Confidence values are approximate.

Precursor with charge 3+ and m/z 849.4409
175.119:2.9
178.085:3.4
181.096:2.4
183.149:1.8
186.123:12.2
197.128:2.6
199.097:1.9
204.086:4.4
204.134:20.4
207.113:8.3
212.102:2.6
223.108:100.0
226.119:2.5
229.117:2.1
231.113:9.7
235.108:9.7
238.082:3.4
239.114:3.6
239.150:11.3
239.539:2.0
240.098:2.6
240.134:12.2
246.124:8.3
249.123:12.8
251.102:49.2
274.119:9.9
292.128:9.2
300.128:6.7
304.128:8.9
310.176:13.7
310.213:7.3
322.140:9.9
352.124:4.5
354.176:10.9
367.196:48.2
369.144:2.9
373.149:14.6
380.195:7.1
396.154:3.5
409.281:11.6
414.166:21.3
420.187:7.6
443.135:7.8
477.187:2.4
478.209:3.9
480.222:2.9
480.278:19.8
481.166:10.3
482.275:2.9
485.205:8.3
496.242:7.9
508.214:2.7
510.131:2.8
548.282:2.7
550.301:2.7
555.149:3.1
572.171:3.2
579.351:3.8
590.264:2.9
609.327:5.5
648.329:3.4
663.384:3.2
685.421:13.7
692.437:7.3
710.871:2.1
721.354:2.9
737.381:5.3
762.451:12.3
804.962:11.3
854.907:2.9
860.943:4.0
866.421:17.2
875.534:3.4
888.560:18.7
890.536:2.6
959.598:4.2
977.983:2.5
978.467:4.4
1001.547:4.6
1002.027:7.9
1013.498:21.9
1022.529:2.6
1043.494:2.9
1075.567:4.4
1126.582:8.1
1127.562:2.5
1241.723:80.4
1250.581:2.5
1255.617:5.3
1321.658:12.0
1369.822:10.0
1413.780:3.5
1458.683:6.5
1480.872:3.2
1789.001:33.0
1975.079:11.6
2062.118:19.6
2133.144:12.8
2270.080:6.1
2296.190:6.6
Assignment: SYYASWYQQKPGQAPVLVIYGK
Match probability: 99%
Modified residues: none | Elemental formula: C122H176N28O32 | Theoretical neutral mass: 2545.3005 Da | Mass error: +0.1 ppm | Species: Homo sapiens | Measured neutral mass: 2545.301 Da | Order not shown by the fragments: S1-Y2, Y7-Q9, P11-Q13, P15-V16, G21-K22
Fragment annotation: y(2) at 204.134; y(3) at 367.196; y(4) at 480.278; y(5) at 579.351; y(6) at 692.437; y(8) at 888.560; y(9) at 959.598; y(12) at 1241.723; y(13) at 1369.822; y(13)++ at 685.421; y(16) at 1789.001; y(17) at 1975.079; y(18) at 2062.118; y(19) at 2133.144; y(20) at 2296.190; b(2) at 251.102; b(3) at 414.166; b(4) at 485.205; y(2)-H2O at 186.123; y(14)-NH3 at 1480.872; y(15)-NH3++ at 804.962; b(3)-H2O at 396.154; a(2) at 223.108; internal PV at 197.128; internal YA-CO at 207.113; internal YA at 235.108; internal SW-CO at 246.124; internal SW at 274.119; internal YQ at 292.128; internal YAS-H2O at 304.128; internal PVL at 310.213; internal YAS at 322.140; internal PGQA at 354.176; internal PVLV at 409.281; internal YQQ at 420.187; internal WYQ at 478.209; internal QQKP at 482.275; internal YQQK at 548.282; internal PGQAPV at 550.301

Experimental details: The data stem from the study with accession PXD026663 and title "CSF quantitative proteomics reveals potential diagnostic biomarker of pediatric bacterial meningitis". Species: Homo sapiens. Experimental condition: material: cerebrospinal fluid. Enzymatic digestion was performed using trypsin. Data were collected on Q Exactive. Where isotope peaks gave a fragment's charge, it was converted to its singly charged m/z.